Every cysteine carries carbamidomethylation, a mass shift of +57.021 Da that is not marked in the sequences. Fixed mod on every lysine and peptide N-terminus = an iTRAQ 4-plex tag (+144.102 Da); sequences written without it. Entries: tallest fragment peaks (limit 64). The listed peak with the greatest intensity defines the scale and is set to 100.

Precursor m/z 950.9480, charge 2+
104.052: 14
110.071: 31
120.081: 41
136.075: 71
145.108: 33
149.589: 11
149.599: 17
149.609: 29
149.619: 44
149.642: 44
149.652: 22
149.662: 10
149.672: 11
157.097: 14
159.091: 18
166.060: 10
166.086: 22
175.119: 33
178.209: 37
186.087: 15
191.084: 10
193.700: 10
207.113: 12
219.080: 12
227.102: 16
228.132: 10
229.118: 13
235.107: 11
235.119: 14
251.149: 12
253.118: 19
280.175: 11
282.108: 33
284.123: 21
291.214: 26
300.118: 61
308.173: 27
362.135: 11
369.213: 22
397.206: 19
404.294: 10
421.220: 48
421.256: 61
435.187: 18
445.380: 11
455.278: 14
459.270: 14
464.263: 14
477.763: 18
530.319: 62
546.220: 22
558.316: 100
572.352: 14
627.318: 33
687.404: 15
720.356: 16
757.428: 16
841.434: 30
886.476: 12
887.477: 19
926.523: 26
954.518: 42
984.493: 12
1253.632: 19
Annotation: y1+ (166.086), y2+ (253.118), b1+ (308.173), b2+ (421.256), b3+ (558.316), b6+ (841.434), b7+ (954.518), b7++ (477.763), b10+ (1253.632), b10++ (627.318), y2-H2O+ (235.107), a1+ (280.175), a3+ (530.319), a7+ (926.523), internal PSD-H2O (282.108), internal PEG (284.123), internal PSD (300.118), internal PEGL (397.206), imm. M (104.052), imm. H (110.071), imm. F (120.081), imm. Y (136.075), whole tag (145.108)
Suggested sequence: YLHPEGLPSDYTMSF (high)
Precursor mass error: -1.1 ppm
Intensity explained: 52%
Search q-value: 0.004
Neutral mass: 1899.881 Da
Termini: one end was not made by the enzyme
Residues the ladder does not order: P4-G6, P8-D10, Y11-M13

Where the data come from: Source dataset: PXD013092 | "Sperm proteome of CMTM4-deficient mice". Sample: Mus musculus. Sample details: material: sperm; itraq mix: Cmtm4 knockout and wild type. Proteolysis: trypsin. Spectra were acquired on Q Exactive.